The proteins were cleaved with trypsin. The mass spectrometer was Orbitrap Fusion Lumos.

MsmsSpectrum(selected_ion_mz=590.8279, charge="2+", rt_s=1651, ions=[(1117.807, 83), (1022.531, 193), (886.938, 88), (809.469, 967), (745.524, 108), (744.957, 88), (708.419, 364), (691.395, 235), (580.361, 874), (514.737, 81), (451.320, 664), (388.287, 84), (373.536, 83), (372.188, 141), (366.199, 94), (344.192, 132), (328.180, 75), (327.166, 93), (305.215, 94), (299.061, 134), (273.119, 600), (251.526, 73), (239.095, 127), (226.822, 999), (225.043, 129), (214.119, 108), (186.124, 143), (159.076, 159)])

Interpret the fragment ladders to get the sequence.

For precursor m/z 590.8279 and charge 2+: neutral mass 1179.641 Da.

y ions in order from the C-terminus, measured from water plus a proton (19.018):
y1 451.320: +432.302 = K(+304.21)
y2 580.361: +129.041 = E
y3 708.419: +128.058 = Q
y4 809.469: +101.050 = T
Gap from the last y ion to MH+: 371.18 = a gap, not read here

The b series goes from the N-terminus, and its starting value is a proton (1.007):
b2 159.076: +158.069 = perhaps A + S, or G + T (order unknown)
b3 273.119: +114.043 = N
b4 372.188: +99.069 = V

Sequence with mass gaps: {158.069}NVTQEK(+304.21).

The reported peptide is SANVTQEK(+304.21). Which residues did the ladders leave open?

158.069 Da is SA, whose residues add up to 158.069.
Its calculated mass is 1179.642 Da, and the precursor gives 1179.641.

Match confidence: 99%
Matched peaks:
y(4): 809.469
y(2): 580.361
y(1): 451.320
b(3): 273.119
y(3): 708.419
y(3)-NH3: 691.395
b(2): 159.076
int(NV-CO): 186.124
b(4): 372.188
a(4): 344.192
int(NV): 214.119
whole tag: 305.215